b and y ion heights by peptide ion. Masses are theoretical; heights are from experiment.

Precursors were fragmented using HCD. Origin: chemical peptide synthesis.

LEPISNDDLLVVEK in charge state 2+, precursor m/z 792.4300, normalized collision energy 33
147.113 100 y1
243.134 94 b2
276.155 36 y2
375.224 72 y3
474.292 35 y4
671.367 19 y12²⁺
1044.557 27 y9
1131.589 82 y10
1341.726 20 y12

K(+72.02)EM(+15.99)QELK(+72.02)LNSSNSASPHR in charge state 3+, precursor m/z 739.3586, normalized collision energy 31
175.119 51 y1
312.178 27 y2
327.670 4 y6²⁺
330.166 37 b2
367.655 5 b5²⁺
384.691 7 y7²⁺
409.231 81 y3
471.723 2 y9²⁺
477.201 44 b3
496.263 62 y4
524.255 13 b7²⁺
528.745 26 y10²⁺
567.300 56 y5
580.797 8 b8²⁺
585.286 19 y11²⁺
605.260 18 b4
654.332 54 y6
681.334 24 b10²⁺
685.345 9 y12²⁺
734.303 44 b5
768.375 100 y7
847.387 93 b6
855.407 67 y8
904.423 3 b15²⁺
942.439 37 y9
943.955 9 y16²⁺
1047.503 23 b7
1056.482 89 y10
1160.587 8 b8
1169.566 26 y11
1369.682 6 y12

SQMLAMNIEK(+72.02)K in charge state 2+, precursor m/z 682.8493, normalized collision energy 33
147.113 19 y1
216.098 100 b2
347.138 32 b3
347.229 29 y2
460.222 4 b4
476.271 16 y3
531.260 4 b5
589.356 9 y4
662.300 2 b6
703.398 19 y5
834.439 30 y6
905.476 58 y7
1018.560 33 y8
1149.601 32 y9

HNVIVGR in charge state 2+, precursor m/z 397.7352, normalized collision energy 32
175.119 8 y1
222.650 1 y4²⁺
232.140 3 y2
252.109 39 b2
331.209 8 y3
351.178 9 b3
444.293 27 y4
464.262 3 b4
543.361 50 y5
563.330 2 b5
620.352 1 b6
657.404 100 y6

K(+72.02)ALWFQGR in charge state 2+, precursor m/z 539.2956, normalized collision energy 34
175.119 100 y1
232.140 4 y2
272.160 13 b2
360.199 8 y3
385.245 16 b3
507.267 21 y4
693.347 27 y5
806.431 39 y6
877.468 17 y7
903.472 4 b7